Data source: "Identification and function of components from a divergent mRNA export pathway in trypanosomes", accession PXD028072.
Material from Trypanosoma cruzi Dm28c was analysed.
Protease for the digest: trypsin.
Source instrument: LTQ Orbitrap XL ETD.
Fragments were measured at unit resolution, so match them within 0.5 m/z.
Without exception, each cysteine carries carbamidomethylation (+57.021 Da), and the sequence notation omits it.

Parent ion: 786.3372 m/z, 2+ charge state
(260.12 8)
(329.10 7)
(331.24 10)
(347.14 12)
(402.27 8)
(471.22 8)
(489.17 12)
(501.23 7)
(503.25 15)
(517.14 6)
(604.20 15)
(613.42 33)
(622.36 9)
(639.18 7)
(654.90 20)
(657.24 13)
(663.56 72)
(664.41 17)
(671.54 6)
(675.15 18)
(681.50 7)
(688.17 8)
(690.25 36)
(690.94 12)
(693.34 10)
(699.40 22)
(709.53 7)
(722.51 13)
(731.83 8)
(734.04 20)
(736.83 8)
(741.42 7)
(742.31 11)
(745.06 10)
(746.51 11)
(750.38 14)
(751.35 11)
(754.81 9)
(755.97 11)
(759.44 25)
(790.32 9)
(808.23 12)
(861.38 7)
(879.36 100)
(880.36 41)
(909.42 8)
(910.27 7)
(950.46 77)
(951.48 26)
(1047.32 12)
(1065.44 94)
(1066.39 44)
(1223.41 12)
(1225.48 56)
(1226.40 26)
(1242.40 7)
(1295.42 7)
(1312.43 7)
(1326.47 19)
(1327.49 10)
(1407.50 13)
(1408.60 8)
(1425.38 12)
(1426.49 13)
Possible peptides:
1) SSATCDADTCTAALK (firm, 99%)
Mods: only the fixed ones; Molecular formula: C60H102N18O27S2; Calculated mass: 1570.6603 Da; Precursor error: -0.3 ppm; Matched intensity: 76%; Cleavages seen: 13 of 14; Observed mass: 1570.660 Da
Annotation:
(260.12 8) <y2>
(329.10 7) <b4-18>
(331.24 10) <y3>
(347.14 12) <b4>
(402.27 8) <y4>
(471.22 8) <unassigned>
(489.17 12) <b5-18>
(501.23 7) <unassigned>
(503.25 15) <y5>
(517.14 6) <unassigned>
(604.20 15) <b6-18>
(613.42 33) <y11(2+)>
(622.36 9) <unassigned>
(639.18 7) <unassigned>
(654.90 20) <y12-18(2+)>
(657.24 13) <unassigned>
(663.56 72) <y12(2+) or y6>
(664.41 17) <unassigned>
(671.54 6) <unassigned>
(675.15 18) <b7-18>
(681.50 7) <unassigned>
(688.17 8) <unassigned>
(690.25 36) <y13-18(2+)>
(690.94 12) <unassigned>
(693.34 10) <b7>
(699.40 22) <y13(2+)>
(709.53 7) <unassigned>
(722.51 13) <unassigned>
(731.83 8) <unassigned>
(734.04 20) <unassigned>
(736.83 8) <unassigned>
(741.42 7) <unassigned>
(742.31 11) <unassigned>
(745.06 10) <unassigned>
(746.51 11) <unassigned>
(750.38 14) <unassigned>
(751.35 11) <unassigned>
(754.81 9) <unassigned>
(755.97 11) <unassigned>
(759.44 25) <unassigned>
(790.32 9) <b8-18>
(808.23 12) <b8>
(861.38 7) <y8-18>
(879.36 100) <y8>
(880.36 41) <y8 13C>
(909.42 8) <b9>
(910.27 7) <unassigned>
(950.46 77) <y9>
(951.48 26) <y9 13C>
(1047.32 12) <unassigned>
(1065.44 94) <y10>
(1066.39 44) <y10 13C>
(1223.41 12) <b12-18>
(1225.48 56) <y11>
(1226.40 26) <y11 13C>
(1242.40 7) <unassigned>
(1295.42 7) <b13-17>
(1312.43 7) <b13>
(1326.47 19) <y12>
(1327.49 10) <y12 13C>
(1407.50 13) <b14-18>
(1408.60 8) <b14-18 13C>
(1425.38 12) <b14>
(1426.49 13) <b14 13C>